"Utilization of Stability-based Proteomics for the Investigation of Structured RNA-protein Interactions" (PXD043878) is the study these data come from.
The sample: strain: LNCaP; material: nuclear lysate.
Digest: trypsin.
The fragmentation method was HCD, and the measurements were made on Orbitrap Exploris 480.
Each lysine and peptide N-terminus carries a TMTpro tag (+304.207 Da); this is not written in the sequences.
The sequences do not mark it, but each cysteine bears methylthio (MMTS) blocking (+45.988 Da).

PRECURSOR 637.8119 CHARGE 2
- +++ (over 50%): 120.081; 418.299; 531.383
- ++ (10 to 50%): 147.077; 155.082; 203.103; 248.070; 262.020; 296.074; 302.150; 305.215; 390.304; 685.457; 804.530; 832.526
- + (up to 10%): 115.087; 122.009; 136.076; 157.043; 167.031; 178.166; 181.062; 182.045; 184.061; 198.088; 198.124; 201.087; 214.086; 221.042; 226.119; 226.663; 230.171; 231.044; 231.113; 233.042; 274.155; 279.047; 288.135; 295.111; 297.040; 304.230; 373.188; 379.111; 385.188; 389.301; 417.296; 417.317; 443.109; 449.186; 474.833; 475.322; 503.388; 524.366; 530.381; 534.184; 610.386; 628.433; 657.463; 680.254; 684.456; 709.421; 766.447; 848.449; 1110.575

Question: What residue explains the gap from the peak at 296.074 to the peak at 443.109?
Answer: Measured gap 147.035 versus residue mass 147.035: a match to methionine (M) with oxidation.

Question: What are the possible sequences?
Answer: IIPGFM(ox)CQ
How sure: 0.99

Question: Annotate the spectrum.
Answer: immonium F = 120.081; y1 = 147.077; internal PG = 155.082; y2-NH3 = 279.047; internal FM(ox) = 295.111; y2 = 296.074; internal M(ox)C = 297.040; internal PGF = 302.150; cleaved tag = 305.215; y3-CH4SO = 379.111; a1 = 390.304; b1 = 418.299; y3 = 443.109; internal PGFM(ox) = 449.186; a2 = 503.388; b2 = 531.383; b3 = 628.433; a4 = 657.463; y6-CH4SO = 680.254; b4 = 685.457; a5 = 804.530; b5 = 832.526

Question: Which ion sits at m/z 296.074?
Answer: m/z 296.074 represents y2, namely the last 2 residues (CQ), charge 1+.